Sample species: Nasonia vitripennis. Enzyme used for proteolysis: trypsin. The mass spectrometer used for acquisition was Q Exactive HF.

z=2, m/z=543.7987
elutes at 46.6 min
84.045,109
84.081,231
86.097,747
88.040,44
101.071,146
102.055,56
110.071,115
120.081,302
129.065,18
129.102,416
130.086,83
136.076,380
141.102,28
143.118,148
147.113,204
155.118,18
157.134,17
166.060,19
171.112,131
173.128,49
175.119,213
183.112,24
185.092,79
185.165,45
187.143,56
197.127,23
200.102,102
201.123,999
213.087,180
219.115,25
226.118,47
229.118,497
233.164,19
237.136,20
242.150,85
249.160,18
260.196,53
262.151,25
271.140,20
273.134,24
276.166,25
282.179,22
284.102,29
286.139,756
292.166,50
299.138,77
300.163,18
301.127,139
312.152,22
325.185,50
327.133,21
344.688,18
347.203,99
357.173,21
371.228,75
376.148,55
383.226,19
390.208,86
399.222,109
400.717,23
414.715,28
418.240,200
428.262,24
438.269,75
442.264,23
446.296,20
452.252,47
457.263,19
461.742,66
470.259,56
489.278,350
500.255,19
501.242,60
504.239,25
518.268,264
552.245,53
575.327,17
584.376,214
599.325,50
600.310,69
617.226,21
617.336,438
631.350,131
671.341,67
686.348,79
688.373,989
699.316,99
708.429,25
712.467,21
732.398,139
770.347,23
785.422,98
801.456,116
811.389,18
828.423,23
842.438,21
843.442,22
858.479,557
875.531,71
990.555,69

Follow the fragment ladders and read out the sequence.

The neutral mass is 1085.583 Da for the 2+ precursor at m/z 543.7987.

y ladder, read from the C-terminal end, beginning with water plus a proton (19.018):
y1 175.119: +156.101 = R
y2 276.166: +101.047 = T
y3 347.203: +71.037 = A
y4 418.240: +71.037 = A
y5 489.278: +71.038 = A
y6 617.336: +128.058 = Q
y7 688.373: +71.037 = A
y8 801.456: +113.083 = L/I
y9 858.479: +57.023 = G
What remains between the final y ion and the whole peptide (MH+)? 228.11 = a gap (could be D + L/I, or E + V, or M + P, in either order)

b series, N-terminal end first, starting from the mass of a proton (1.007):
b2 229.118: +228.111 = a gap (could be D + L/I, or E + V, or M + P, in either order)
b3 286.139: +57.021 = G
b4 399.222: +113.083 = L/I
b5 470.259: +71.037 = A

Reading, N- to C-terminus: <228.111>GLAQAAATR (unresolved stretches are given as masses). Mass does not tell L from I, so L stands for either.

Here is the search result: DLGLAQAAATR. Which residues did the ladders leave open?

Gap 228.111 -> DL (228.111)
The peptide's calculated mass is 1085.583 Da.

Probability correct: 99%
Peak assignments:
201.12: a2+
688.37: y7+
286.14: b3+
86.10: imm L/I
858.48: y9+
229.12: b2+
617.34: y6+
489.28: y5+
175.12: y1+
418.24: y4+
143.12: internal LG-CO
101.07: imm Q
171.11: internal LG
801.46: y8+
84.05: imm Q-NH3
399.22: b4+
200.10: internal AQ
347.20: y3+
242.15: internal GLA
371.23: a4+
600.31: y6-NH3+
671.34: y7-NH3+
470.26: b5+
599.33: y6-H2O+
452.25: b5-H2O+
88.04: a1+
276.17: y2+
442.26: a5+
271.14: internal AQA
300.16: y6-H2O++
344.69: y7++
Probably co-isolated: KYEMFAQTLQQSR [z=3] - y2+ 262.15, b2+ 292.17, y3+ 390.21, y4+ 518.27, b4+ 552.25, y5+ 631.35, b5+ 699.32, y6+ 732.40